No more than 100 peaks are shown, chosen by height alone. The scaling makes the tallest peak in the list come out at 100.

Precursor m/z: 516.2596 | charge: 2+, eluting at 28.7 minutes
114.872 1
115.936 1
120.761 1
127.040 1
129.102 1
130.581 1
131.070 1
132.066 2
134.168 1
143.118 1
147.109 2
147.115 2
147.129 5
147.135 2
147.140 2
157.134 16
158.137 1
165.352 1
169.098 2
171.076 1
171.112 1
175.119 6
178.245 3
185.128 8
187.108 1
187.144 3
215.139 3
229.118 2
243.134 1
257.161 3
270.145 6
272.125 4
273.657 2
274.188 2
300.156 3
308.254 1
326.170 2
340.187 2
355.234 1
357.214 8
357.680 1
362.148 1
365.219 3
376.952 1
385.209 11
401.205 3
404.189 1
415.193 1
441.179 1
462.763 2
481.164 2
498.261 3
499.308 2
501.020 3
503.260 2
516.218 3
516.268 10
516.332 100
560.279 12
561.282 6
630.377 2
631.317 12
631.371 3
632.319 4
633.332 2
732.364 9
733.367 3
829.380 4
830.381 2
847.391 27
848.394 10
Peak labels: 157.134 (a2); 158.137 (a2 13C); 175.119 (y1); 185.128 (b2); 229.118 (internal-LD); 300.156 (b3); 357.680 (y7-H2O++); 401.205 (b4); 404.189 (y3); 415.193 (y8-H2O++); 503.260 (y4); 560.279 (y5); 561.282 (y5 13C); 631.317 (y6); 632.319 (y6 13C); 732.364 (y7); 733.367 (y7 13C); 829.380 (y8-H2O); 830.381 (y8-H2O 13C); 847.391 (y8); 848.394 (y8 13C)
Peptide call: ALDTAGVNDR [almost certain]
Explained intensity: 38%
Species: Streptococcus pneumoniae
Termini: one end was not made by the enzyme

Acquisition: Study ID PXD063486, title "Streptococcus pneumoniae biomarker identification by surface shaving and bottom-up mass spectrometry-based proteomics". The sample derives from Streptococcus pneumoniae. The sample: strain: CCUG 17113; material: intact cells (surface-shaved peptides); medium: Columbia agar with 5% horse blood; time: 18 h (stationary phase); extract: trypsin surface shaving; method: Orbitrap Fusion Lumos, DDA. Proteolysis: trypsin.